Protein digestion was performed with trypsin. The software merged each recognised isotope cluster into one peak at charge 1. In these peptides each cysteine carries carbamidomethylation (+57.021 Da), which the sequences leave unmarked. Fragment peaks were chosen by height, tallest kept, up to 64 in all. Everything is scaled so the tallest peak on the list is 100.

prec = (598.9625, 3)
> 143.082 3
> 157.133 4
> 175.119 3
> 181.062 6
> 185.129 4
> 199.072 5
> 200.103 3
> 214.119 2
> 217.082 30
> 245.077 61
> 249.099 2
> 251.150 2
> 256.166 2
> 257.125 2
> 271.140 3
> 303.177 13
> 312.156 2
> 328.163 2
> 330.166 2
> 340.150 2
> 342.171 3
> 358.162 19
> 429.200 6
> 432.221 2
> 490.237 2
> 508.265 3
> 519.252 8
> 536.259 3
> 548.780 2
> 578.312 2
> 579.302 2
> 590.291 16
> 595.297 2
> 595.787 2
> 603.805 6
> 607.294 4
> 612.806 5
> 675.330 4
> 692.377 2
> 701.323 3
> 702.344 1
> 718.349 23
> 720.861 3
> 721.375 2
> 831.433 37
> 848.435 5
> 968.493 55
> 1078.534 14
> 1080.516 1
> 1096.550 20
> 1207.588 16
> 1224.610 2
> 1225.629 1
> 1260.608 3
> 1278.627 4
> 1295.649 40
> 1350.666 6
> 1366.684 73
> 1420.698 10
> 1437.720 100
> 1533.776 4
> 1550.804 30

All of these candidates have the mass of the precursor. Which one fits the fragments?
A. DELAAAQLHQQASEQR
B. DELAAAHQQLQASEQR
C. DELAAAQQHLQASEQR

Answer: C
Ion matches (b and y): 17 for A, 16 for B and 19 for C.

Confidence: 99%
Peaks accounted for:
1437.720  y(13)+
1366.684  y(12)+
245.077  b(2)+
968.493  y(8)+
1295.649  y(11)+
831.433  y(7)+
217.082  a(2)+
1550.804  y(14)+
718.349  y(6)+
1096.550  y(9)+
358.162  b(3)+
1207.588  y(10)-NH3+
590.291  y(5)+
1078.534  y(9)-H2O+
303.177  y(2)+
1420.698  y(13)-NH3+
519.252  y(4)+
429.200  b(4)+
603.805  y(10)-H2O++
612.806  y(10)++
185.129  internal-LA
1278.627  y(11)-NH3+
157.133  internal-LA-CO
1533.776  y(14)-NH3+
675.330  y(12)-NH3++
143.082  internal-AA
175.119  y(1)+
200.103  internal-AQ
271.140  internal-AAQ
701.323  y(6)-NH3+
432.221  y(3)+
340.150  b(3)-H2O+
256.166  internal-LAA
548.780  y(9)++
257.125  internal-QQ
330.166  a(3)+
1224.610  y(10)+
328.163  internal-AQQ
251.150  internal-HL
214.119  internal-AAA